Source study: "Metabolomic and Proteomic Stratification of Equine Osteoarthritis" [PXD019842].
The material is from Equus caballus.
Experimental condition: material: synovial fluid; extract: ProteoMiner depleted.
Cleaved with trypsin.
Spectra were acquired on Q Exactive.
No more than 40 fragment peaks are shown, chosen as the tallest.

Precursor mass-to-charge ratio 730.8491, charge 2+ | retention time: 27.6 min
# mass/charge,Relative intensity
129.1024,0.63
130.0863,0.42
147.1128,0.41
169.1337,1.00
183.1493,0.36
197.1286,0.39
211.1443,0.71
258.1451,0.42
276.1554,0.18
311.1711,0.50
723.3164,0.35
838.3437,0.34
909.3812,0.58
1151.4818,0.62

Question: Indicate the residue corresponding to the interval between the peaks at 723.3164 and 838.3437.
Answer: The peaks are 115.0273 apart, matching aspartate (D) with residue mass 115.0269.

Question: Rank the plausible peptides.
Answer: LPVNQADSGSSEEK
Chance of being right: 99%

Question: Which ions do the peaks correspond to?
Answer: internal-PV-CO = 169.1337; b2 = 211.1443; y1-H2O = 129.1024; y11 = 1151.4818; y9 = 909.3812; internal-PVN = 311.1711; y2-H2O = 258.1451; y1-NH3 = 130.0863; y1 = 147.1128; internal-PV = 197.1286; a2 = 183.1493; y7 = 723.3164; y8 = 838.3437; y2 = 276.1554

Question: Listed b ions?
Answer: b2.

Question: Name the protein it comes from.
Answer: Secreted phosphoprotein 1 (SPP1, F7AYC1), residues 17 to 30.

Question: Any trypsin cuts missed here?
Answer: None were missed.